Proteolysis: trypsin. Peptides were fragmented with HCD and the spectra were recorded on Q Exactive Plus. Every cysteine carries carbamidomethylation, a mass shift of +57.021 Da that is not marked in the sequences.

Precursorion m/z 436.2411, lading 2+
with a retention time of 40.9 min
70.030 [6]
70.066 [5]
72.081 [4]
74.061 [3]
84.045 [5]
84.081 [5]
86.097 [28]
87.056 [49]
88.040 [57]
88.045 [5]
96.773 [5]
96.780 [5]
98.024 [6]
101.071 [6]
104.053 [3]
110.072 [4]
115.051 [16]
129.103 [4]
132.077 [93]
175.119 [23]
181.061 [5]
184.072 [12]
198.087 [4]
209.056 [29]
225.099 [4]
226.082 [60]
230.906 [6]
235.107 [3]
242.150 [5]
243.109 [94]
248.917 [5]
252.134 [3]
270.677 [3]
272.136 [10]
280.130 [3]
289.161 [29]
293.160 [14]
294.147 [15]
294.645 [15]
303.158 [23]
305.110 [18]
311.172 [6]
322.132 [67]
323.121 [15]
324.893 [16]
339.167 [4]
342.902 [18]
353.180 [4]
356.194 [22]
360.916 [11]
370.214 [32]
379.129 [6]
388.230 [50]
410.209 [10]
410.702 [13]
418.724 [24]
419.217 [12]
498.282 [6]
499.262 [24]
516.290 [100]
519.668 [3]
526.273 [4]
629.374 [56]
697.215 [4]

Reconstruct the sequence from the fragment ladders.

Precursor m/z = 436.2411, charge = 2+, neutral mass = 870.468 Da.

Series: y; read from: C-terminus; start: water plus a proton (19.018):
y1 175.119: +156.101 = R
y2 289.161: +114.042 = N
y3 388.230: +99.069 = V
y4 516.290: +128.060 = Q
y5 629.374: +113.084 = L/I
MH+ exceeds the last y ion by 242.10, corresponding to a gap, perhaps N + Q

In the b series, reading runs from the N-terminus and begins at a proton (1.007):
b2 243.109: +242.102 = a gap, perhaps N + Q
b3 356.194: +113.085 = L/I

That gives [242.102 Da]LQVNR; these steps do not settle the rest. Read L as L or I.

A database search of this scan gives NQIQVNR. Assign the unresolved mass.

242.102: NQ, 242.102 by calculation
Whole peptide: calculated 870.467 Da, measured 870.468.

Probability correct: 99%
Fragment ions: 175.119: y1, 289.161: y2, 388.230: y3, 516.290: y4, 629.374: y5, 243.109: b2, 356.194: b3, 272.136: y2-NH3, 498.282: y4-H2O, 499.262: y4-NH3, 225.099: b2-H2O, 226.082: b2-NH3, 339.167: b3-NH3, 87.056: a1, 242.150: QI internal, 72.081: immonium V, 84.045: immonium Q-NH3, 86.097: immonium L/I, 101.071: immonium Q